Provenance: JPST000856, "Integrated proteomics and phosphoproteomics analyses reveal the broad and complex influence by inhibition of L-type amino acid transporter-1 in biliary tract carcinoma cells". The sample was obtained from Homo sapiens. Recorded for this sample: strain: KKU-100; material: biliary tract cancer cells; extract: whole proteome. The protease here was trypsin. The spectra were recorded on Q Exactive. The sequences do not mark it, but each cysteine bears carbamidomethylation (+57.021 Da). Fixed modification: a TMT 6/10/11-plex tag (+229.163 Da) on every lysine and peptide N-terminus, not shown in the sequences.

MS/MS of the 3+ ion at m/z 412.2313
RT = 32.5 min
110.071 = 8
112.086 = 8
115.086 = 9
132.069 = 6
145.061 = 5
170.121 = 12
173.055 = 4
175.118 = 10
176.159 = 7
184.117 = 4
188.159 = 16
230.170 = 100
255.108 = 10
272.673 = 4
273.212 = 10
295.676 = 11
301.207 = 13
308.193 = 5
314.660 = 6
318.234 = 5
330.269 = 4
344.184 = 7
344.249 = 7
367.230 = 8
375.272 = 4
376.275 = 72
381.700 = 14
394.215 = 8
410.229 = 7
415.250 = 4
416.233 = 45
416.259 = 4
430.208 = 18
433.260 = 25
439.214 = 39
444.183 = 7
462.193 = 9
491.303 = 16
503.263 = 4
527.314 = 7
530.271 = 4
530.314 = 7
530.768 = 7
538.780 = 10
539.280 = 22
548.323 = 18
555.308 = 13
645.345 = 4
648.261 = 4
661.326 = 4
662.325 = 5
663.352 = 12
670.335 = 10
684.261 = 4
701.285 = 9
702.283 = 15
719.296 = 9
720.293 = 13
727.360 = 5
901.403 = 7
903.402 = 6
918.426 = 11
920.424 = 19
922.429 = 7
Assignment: ADRDGDK - 99%
Modified residues: only the fixed ones
Chemical formula: C45[13C]8H89N13[15N]2O18
Backbone bonds with an ion: 6 of 6
From protein: Cytoplasmic dynein 1 heavy chain 1 (DYNC1H1, Q14204)
Residues: 171-177
Organism: Homo sapiens
Observed mass: 1233.672 Da
Order not fixed by the main ion series: none
Peak annotations: y1 at 376.275, y2 at 491.303, y3 at 548.323, y4 at 663.352, y5^2 at 410.229, b1 at 301.207, b2 at 416.233, b4^2 at 344.184, b6^2 at 430.208, y3-H2O at 530.314, y4-H2O at 645.345, b3-NH3 at 555.308, b4-NH3 at 670.335, b5-NH3 at 727.360, a1 at 273.212, int DRDG at 444.183, imm R-NH3 at 112.086, cleaved tag at 230.170